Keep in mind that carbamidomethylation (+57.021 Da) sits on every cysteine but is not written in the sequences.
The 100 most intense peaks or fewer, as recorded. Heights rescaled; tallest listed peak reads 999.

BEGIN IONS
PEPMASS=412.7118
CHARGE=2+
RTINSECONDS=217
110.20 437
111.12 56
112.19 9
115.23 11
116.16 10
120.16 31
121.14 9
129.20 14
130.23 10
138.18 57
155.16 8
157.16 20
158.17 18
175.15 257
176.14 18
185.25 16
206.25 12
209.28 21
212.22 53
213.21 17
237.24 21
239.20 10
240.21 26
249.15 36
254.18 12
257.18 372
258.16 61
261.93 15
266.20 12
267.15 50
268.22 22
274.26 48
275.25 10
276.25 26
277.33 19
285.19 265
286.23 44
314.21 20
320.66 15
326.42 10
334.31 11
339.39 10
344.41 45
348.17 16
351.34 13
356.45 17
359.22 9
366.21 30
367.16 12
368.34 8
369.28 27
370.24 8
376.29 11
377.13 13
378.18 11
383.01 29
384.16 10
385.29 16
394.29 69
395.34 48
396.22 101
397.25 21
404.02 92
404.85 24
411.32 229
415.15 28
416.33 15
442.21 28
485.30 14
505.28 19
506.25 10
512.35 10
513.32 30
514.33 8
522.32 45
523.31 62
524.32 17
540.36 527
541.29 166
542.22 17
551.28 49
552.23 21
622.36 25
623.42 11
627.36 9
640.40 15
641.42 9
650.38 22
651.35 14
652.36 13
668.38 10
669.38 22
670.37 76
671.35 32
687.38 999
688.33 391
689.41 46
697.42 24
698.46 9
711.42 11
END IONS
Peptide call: LCPAAHR
Est. probability: 0.85
Lower-ranked matches: anything else 0.15
Mods: only the fixed ones
Elemental formula: C34H57N13O9S
Calculated mass: 823.4123 Da
Mass error: -3.9 ppm
Backbone bonds with an ion: 4 of 6
Source protein: Isoform 5 of ATP-binding cassette sub-family A member 10 (ABCA10, Q8WWZ4-5)
Protein's organism: Homo sapiens
Residues the ladder does not order: L1-C2, P3-A4
Peak labels: 110.20 is immonium H, 175.15 is y1, 274.26 is b2, 366.21 is y3-NH3, 404.02 is precursor-H2O^2+, 442.21 is b4, 513.32 is b5, 514.33 is b5 13C, 551.28 is y5, 552.23 is y5 13C, 650.38 is b6

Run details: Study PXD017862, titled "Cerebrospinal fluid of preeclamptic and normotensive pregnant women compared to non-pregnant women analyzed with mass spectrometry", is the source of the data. Sample origin: Homo sapiens. The study asks whether pregnancy-related proteins in cerebrospinal fluid are associated with preeclampsia. CSF collected at spinal anesthesia from preeclamptic women, normotensive pregnant women and non-pregnant women was compared by label-free proteomics. Sample conditions: material: cerebrospinal fluid; clinical group: preeclampsia. Proteins were digested with trypsin. Data were collected on Orbitrap Fusion Lumos. The fragment scans are low resolution (about ±0.5 m/z).